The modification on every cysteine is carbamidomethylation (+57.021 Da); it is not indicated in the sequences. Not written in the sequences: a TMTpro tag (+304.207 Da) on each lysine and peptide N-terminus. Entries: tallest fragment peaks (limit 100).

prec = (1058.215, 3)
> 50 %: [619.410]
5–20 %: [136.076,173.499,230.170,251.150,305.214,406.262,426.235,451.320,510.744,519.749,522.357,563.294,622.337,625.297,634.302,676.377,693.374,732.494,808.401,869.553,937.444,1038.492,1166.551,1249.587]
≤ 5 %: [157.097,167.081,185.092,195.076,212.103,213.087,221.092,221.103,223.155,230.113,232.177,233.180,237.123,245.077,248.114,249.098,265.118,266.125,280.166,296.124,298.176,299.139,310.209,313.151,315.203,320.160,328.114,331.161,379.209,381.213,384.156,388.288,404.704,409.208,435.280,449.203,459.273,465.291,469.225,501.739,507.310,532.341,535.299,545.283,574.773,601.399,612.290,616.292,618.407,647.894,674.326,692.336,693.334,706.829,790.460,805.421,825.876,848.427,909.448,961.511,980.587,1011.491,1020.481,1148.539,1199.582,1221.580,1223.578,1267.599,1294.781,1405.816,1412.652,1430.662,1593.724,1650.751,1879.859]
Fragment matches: 451.320 = y(1), 522.357 = y(2), 619.410 = y(3), 310.209 = y(3)++, 732.494 = y(4), 869.553 = y(5), 435.280 = y(5)++, 1294.781 = y(9), 647.894 = y(9)++, 790.460 = y(12)++, 406.262 = b(1), 507.310 = b(2), 622.337 = b(3), 693.374 = b(4), 808.401 = b(5), 937.444 = b(6), 1038.492 = b(7), 1166.551 = b(8), 1267.599 = b(9), 1430.662 = b(10), 1593.724 = b(11), 1650.751 = b(12), 601.399 = y(3)-H2O, 980.587 = y(6)-NH3, 1405.816 = y(10)-H2O, 1020.481 = b(7)-H2O, 1148.539 = b(8)-H2O, 1249.587 = b(9)-H2O, 1412.652 = b(10)-H2O, 909.448 = a(6), 157.097 = int(GV), 167.081 = int(PS-H2O), 185.092 = int(PS), 212.103 = int(TQ-H2O), 221.092 = int(YG), 223.155 = int(HL-CO), 230.113 = int(TQ), 237.123 = int(TY-CO), 245.077 = int(DE), 251.150 = int(HL), 265.118 = int(TY), 266.125 = int(QH), 280.166 = int(PSL-H2O), 298.176 = int(PSL), 313.151 = int(TQT-H2O), 320.160 = int(YGV), 331.161 = int(TQT), 379.209 = int(LQH), 384.156 = int(YYG), 426.235 = int(PSLQ), 449.203 = int(YGVE), 563.294 = int(PSLQH), 676.377 = int(PSLQHL), 136.076 = imm Y, 305.214 = cleaved tag
Best match: TTDADETQTYYGVEPSLQHLPAK
ID confidence: 99%
Mods: only the fixed ones; Formula: C128[13C]14H220N30[15N]4O47; Theoretical neutral mass: 3171.6221 Da; Backbone bonds with an ion: 18 of 22; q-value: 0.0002; From protein: Ermin (Ermn, Q5RJL0); Position in protein: 32-54; Taxon: Rattus norvegicus; Measured neutral mass: 3171.623 Da

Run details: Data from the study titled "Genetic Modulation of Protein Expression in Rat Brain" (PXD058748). Sample from Rattus norvegicus. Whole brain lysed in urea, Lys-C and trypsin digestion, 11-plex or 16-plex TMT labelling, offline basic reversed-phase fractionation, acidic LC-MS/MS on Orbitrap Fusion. Recorded for this sample: material: whole brain. Cleaved with trypsin. The instrument in this experiment was Orbitrap Fusion; ions were fragmented by HCD.